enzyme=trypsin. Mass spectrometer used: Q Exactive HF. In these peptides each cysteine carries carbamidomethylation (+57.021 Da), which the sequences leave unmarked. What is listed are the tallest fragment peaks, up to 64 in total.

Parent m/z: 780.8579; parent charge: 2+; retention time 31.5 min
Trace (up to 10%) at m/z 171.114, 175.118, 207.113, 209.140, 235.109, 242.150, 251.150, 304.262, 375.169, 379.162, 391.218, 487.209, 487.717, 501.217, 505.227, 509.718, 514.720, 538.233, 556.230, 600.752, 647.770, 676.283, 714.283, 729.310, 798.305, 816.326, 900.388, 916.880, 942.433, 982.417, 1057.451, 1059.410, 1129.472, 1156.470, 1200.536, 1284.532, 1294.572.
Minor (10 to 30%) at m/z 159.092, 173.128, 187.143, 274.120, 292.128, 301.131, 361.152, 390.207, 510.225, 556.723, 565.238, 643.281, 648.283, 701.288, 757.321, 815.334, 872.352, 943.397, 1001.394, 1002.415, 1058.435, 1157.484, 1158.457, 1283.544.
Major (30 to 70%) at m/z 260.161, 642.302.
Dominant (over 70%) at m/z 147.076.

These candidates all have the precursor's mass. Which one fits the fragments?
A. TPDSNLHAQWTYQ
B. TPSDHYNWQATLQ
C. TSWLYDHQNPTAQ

Best fit: B
The counts of b and y ions that match are 1 for A, 8 for B and 2 for C.

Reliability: secure
Interpreted peaks:
* 147.076 = y1
* 260.161 = y2
* 538.233 = b5
* 701.288 = b6
* 815.334 = b7
* 1129.472 = b9
* 565.238 = b9²⁺
* 600.752 = b10²⁺
* 242.150 = y2-H2O
* 798.305 = b7-NH3
* 556.230 = b9-H2O²⁺
* 556.723 = b9-NH3²⁺
* 1283.544 = b11-H2O
* 1284.532 = b11-NH3
* 171.114 = a2
* 714.283 = internal PSDHYN
* 159.092 = imm. W